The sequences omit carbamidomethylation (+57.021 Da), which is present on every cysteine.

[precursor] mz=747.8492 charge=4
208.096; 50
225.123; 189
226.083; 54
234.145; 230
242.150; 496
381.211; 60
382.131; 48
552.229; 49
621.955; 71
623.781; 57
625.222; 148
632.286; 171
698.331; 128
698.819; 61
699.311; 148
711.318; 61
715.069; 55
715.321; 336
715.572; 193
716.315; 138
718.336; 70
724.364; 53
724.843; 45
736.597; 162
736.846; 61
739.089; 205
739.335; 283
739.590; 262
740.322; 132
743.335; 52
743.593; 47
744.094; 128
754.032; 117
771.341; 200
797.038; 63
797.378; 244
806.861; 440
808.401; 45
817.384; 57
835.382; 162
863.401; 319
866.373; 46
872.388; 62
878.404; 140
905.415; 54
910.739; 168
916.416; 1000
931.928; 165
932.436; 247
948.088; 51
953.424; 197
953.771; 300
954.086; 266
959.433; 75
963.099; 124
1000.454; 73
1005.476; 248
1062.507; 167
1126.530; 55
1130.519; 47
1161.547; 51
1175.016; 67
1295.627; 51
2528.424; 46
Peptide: LQNEDEHIFHIASAAERDDQNSSFSK (prob. 99%)
PTMs: none; Chemical formula: C126H190N38O47; Monoisotopic mass: 2987.3646 Da; Mass error: +1.0 ppm; Share of listed intensity explained: 51%; Bond coverage: 15 of 25; Protein match: BCLAF1 and THRAP3 family member 3 (BCLAF3, A2AJT9); Residues: 566-591; Measured neutral mass: 2987.368 Da; Order not fixed by the main ion series: L1-Q2, S13-D19, Q20-S23
Peak labels: b_2-NH3 = 225.123, y_2 = 234.145, b_2 = 242.150, y_3 = 381.211, b_10-NH3++ = 623.781, b_10++ = 632.286, b_12++ = 724.364, prec-H2O++++ = 743.335, prec-NH3++++ = 743.593, y_20+++ = 754.032, y_14++ = 771.341, y_21+++ = 797.038, y_7 = 797.378, y_15++ = 806.861, y_22+++ = 835.382, y_16++ = 863.401, b_7 = 866.373, y_23+++ = 878.404, y_24+++ = 916.416, y_17++ = 931.928, y_17++ M+1 = 932.436, b_25+++ = 948.088, y_18++ = 1005.476, b_9 = 1126.530, y_20++ = 1130.519

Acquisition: The material is from Homo sapiens. Sample conditions: strain: LoVo. The peptides result from digestion with trypsin. MS2 fragmentation method: HCD.